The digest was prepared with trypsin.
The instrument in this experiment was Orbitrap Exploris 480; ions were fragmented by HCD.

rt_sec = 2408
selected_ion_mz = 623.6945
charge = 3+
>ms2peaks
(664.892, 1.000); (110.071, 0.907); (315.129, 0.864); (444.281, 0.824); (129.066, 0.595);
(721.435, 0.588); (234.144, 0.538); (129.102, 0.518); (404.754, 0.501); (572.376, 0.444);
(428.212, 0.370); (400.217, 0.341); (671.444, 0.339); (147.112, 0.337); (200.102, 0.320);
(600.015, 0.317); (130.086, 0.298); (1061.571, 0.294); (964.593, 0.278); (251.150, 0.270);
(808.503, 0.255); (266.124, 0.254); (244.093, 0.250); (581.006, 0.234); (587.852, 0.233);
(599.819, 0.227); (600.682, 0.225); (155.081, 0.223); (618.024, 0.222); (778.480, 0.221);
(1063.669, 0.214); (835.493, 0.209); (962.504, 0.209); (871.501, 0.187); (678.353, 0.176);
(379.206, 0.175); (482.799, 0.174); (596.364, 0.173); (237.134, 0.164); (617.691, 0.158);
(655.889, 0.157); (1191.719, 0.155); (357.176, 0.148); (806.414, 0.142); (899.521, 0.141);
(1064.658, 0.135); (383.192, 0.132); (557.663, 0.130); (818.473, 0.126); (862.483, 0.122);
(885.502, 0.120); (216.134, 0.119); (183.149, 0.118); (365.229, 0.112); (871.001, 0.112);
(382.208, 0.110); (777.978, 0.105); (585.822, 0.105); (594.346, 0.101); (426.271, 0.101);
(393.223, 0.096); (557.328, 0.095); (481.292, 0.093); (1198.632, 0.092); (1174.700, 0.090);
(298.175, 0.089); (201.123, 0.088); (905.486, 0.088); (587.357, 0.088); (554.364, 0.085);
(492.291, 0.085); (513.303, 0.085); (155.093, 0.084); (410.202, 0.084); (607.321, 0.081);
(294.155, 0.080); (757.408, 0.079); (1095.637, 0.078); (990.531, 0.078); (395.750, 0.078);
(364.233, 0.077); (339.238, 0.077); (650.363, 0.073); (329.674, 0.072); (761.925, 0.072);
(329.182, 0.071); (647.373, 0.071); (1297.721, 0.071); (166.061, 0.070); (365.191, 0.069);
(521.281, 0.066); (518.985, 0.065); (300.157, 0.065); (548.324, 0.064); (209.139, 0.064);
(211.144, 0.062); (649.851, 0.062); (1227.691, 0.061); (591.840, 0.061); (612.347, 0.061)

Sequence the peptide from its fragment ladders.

Precursor m/z 623.6945 at 3+ works out to 1868.062 Da neutral mass.

From the C-terminus, the y series, with water plus one proton (19.018) as its origin:
y1 147.112: +128.094 = K
y2 234.144: +87.032 = S
y4 444.281: +210.137 = possibly L/I + P (order not shown)
y5 572.376: +128.095 = K
y6 671.444: +99.068 = V
y7 808.503: +137.059 = H
y ion 964.593: +156.090 = possibly R, or G + V (order not shown)
y ion 1063.669: +99.076 = V
y ion 1191.719: +128.050 = Q
Spacing between the final y ion and MH+: 677.35 = a stretch that the mass alone does not identify

b series, reading in from the N-terminus, initial value a proton (1.007):
b ion 129.066: +128.059 = possibly Q, or A + G (order not shown)
b ion 200.102: +71.036 = A
b ion 315.129: +115.027 = D
b ion 428.212: +113.083 = L/I
b ion 678.353: +250.141 = possibly H + L/I (order not shown)
b ion 806.414: +128.061 = Q
b ion 905.486: +99.072 = V
b ion 962.504: +57.018 = G
b ion 1061.571: +99.067 = V
b ion 1198.632: +137.061 = H

What the steps support is [gap 128.059]ADL[gap 250.141]QVGVHVK[gap 210.137]SK; they leave the rest open. Read L as L or I.

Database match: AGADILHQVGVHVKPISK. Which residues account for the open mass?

128.059: AG, 128.059 by calculation
250.141: LH, 250.143 by calculation
210.137: PI, 210.137 by calculation
Calculated mass 1868.063 Da; observed 1868.062 Da.

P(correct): 0.99
Annotated peaks: 110.071 -> immonium H, 129.066 -> b(2), 129.102 -> y(1)-H2O, 130.086 -> y(1)-NH3, 147.112 -> y(1), 183.149 -> internal PI-CO, 200.102 -> b(3), 201.123 -> internal IS, 209.139 -> internal VH-CO, 211.144 -> internal PI, 216.134 -> y(2)-H2O, 234.144 -> y(2), 237.134 -> internal VH, 244.093 -> internal GAD, 251.150 -> internal LH, 266.124 -> internal HQ, 294.155 -> internal GVH, 298.175 -> internal PIS, 300.157 -> internal ADI, 315.129 -> b(4), 339.238 -> internal KPI, 357.176 -> internal GADI, 364.233 -> internal ILH, 365.191 -> internal HQV, 365.229 -> internal HVK, 379.206 -> internal LHQ, 393.223 -> internal VGVH, 395.750 -> y(7)-H2O++, 400.217 -> a(5), 404.754 -> y(7)++, 410.202 -> b(5)-H2O, 426.271 -> y(4)-H2O, 428.212 -> b(5), 444.281 -> y(4), 482.799 -> y(9)++, 492.291 -> internal ILHQ, 554.364 -> y(5)-H2O, 557.328 -> y(15)+++, 557.663 -> y(15)+++ 13C, 572.376 -> y(5), 581.006 -> y(16)+++, 587.357 -> y(11)-H2O++, 587.852 -> y(11)-NH3++, 596.364 -> y(11)++, 599.819 -> b(12)++, 600.015 -> y(17)+++, 617.691 -> parent-H2O+++, 618.024 -> parent-NH3+++, 650.363 -> a(7), 655.889 -> y(12)-H2O++, 664.892 -> y(12)++, 671.444 -> y(6), 678.353 -> b(7), 721.435 -> y(13)++, 761.925 -> b(15)++, 777.978 -> y(14)++, 806.414 -> b(8), 808.503 -> y(7), 818.473 -> b(16)++, 835.493 -> y(15)++, 871.001 -> y(16)++, 871.501 -> y(16)++ 13C, 899.521 -> y(17)++, 905.486 -> b(9), 962.504 -> b(10), 964.593 -> y(9), 1061.571 -> b(11), 1063.669 -> y(10), 1174.700 -> y(11)-NH3, 1191.719 -> y(11), 1198.632 -> b(12)